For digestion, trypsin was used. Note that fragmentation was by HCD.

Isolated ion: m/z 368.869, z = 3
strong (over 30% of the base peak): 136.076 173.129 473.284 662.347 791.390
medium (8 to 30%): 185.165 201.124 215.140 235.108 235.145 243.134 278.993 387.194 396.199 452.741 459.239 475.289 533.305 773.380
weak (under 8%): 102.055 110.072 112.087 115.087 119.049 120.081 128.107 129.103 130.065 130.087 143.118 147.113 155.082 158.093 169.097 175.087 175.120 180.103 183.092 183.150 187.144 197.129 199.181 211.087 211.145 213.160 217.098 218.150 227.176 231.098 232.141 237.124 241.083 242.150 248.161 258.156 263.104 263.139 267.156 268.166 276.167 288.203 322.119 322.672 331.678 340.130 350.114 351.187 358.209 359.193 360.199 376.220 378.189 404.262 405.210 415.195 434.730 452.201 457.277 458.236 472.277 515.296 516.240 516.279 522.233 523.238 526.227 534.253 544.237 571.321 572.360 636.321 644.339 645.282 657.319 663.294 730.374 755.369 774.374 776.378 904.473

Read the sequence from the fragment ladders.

A precursor at m/z 368.869 with charge 3+ means a neutral mass of 1103.585 Da.

Reading from the C-terminal end, the y series starts at water plus a proton (19.018):
y1 147.113: +128.095 = K
y2 248.161: +101.048 = T
y3 404.262: +156.101 = R
y4 533.305: +129.043 = E
y5 662.347: +129.042 = E
y6 791.390: +129.043 = E
y7 904.473: +113.083 = L/I
Remaining mass between the last y ion and MH+: 200.12 = a gap that could be L/I + S, or T + V

Putting the steps together: {200.12}LEEERTK. This is not a full sequence. Mass does not tell L from I, so L stands for either.

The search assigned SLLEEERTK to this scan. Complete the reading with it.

The gap of 200.12 is SL, calculated 200.116.
Whole peptide: calculated 1103.582 Da, measured 1103.585.

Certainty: very high, 99%
Explained peaks:
ion	m/z
y1	147.113
y2	248.161
y3	404.262
y4	533.305
y4^2+	267.156
y5	662.347
y5^2+	331.678
y6	791.390
y6^2+	396.199
y7	904.473
y7^2+	452.741
b2	201.124
y1-18	129.103
y1-17	130.087
y4-18	515.296
y4-17	516.279
y5-18	644.339
y5-18^2+	322.672
y6-18	773.380
y6-18^2+	387.194
a2	173.129
int(LL-28)	199.181
int(LE-28)	215.140
int(LL)	227.176
int(LE)	243.134
int(RT)	258.156
int(EER)	415.195
int(EERT)	516.240
int(EEER)	544.237
immonium E	102.055
immonium R-17	112.087